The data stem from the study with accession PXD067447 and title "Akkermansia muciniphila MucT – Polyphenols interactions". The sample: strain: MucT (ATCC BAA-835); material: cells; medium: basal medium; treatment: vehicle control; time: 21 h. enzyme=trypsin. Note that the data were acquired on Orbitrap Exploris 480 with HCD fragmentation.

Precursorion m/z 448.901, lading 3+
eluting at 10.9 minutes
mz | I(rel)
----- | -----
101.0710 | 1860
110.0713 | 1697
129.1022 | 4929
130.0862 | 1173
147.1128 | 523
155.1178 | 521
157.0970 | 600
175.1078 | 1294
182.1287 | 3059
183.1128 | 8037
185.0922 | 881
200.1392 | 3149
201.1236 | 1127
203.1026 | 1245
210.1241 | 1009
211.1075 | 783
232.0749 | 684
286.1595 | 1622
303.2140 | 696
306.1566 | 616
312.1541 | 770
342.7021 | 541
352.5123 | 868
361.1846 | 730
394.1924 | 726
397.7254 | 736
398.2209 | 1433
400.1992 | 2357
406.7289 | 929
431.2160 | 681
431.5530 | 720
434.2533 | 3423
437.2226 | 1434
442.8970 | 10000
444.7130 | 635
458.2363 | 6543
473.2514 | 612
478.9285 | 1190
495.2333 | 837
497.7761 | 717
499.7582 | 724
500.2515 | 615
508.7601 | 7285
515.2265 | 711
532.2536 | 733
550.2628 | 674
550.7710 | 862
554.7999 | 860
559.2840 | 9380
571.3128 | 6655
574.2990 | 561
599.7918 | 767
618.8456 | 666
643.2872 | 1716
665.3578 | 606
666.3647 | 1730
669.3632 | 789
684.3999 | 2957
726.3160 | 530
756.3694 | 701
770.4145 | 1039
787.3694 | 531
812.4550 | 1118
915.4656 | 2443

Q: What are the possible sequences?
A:
1. QVTTCQLHMRK (99%)

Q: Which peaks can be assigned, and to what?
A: 147.1128 = y1; 303.2140 = y2; 434.2533 = y3; 571.3128 = y4; 286.1595 = y4^2; 684.3999 = y5; 342.7021 = y5^2; 812.4550 = y6; 406.7289 = y6^2; 915.4656 = y7; 458.2363 = y7^2; 508.7601 = y8^2; 559.2840 = y9^2; 599.7918 = b10^2; 129.1022 = y1-H2O; 130.0862 = y1-NH3; 398.2209 = y6-NH3^2; 499.7582 = y8-H2O^2; 500.2515 = y8-NH3^2; 550.7710 = y9-NH3^2; 210.1241 = b2-H2O; 211.1075 = b2-NH3; 312.1541 = b3-NH3; 515.2265 = b5-H2O; 643.2872 = b6-H2O; 756.3694 = b7-H2O; 101.0710 = a1; 200.1392 = a2; 442.8970 = prec-H2O^3; 175.1078 = internal TT-CO; 183.1128 = internal VT-H2O; 185.0922 = internal TT-H2O; 201.1236 = internal VT; 203.1026 = internal TT; 232.0749 = internal CQ; 110.0713 = imm. H

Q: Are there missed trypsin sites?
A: 1 (after R10).

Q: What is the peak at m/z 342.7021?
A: Assignment for m/z 342.7021: y5^2, i.e. the last 5 residues (LHMRK), charge 2+.